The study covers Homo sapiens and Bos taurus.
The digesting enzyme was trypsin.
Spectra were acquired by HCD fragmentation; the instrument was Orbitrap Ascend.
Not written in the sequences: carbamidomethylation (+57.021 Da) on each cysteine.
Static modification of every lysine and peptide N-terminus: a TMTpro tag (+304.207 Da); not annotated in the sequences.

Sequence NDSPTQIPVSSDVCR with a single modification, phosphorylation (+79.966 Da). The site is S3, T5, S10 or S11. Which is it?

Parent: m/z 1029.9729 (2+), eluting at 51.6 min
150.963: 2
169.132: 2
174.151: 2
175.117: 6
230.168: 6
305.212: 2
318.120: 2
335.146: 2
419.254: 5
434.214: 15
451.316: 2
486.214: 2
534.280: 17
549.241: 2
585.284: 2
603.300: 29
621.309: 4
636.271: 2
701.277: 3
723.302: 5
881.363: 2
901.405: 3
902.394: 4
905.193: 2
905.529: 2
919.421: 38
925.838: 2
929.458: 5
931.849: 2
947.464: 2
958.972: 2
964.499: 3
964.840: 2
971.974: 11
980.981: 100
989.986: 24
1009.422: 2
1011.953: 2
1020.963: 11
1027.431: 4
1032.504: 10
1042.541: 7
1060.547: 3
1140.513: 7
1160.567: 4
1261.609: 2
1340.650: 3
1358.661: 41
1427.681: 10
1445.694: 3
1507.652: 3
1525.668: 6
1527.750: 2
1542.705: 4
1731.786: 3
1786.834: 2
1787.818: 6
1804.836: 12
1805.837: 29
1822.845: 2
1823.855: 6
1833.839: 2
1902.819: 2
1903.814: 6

Assigned site S3: NDS(ph)PTQIPVSSDVCR. The site that agrees with b3 at 701.277, y11 at 1261.609 and y12 at 1358.661 is S3 and not T5. Agreement with y8 at 919.421, y9 at 1032.504 and y12 at 1358.661 is found for S3 but not for S10. y8 at 919.421, y9 at 1032.504 and y12 at 1358.661 can be explained by S3 but not by S11.

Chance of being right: 99%
Matched peaks: 175.117: y1 | 305.212: intact tag | 318.120: y2-NH3 | 335.146: y2 | 419.254: b1 | 434.214: y3 | 486.214: internal PVSSD | 534.280: b2 | 549.241: y4 | 585.284: internal PVSSDV | 603.300: b3-H3PO4 | 636.271: y5 | 701.277: b3 | 723.302: y6 | 881.363: b5-H2O | 901.405: y8-H2O | 902.394: y8-NH3 | 919.421: y8 | 929.458: b6-H3PO4 | 980.981: precursor-H3PO4²⁺ | 1009.422: b6-H2O | 1020.963: precursor-H2O²⁺ | 1027.431: b6 | 1032.504: y9 | 1042.541: b7-H3PO4 | 1140.513: b7 | 1160.567: y10 | 1261.609: y11 | 1340.650: y12-H2O | 1358.661: y12 | 1427.681: y13-H3PO4 | 1507.652: y13-H2O | 1525.668: y13 | 1527.750: b12-H3PO4 | 1542.705: y14-H3PO4 | 1786.834: b14-H3PO4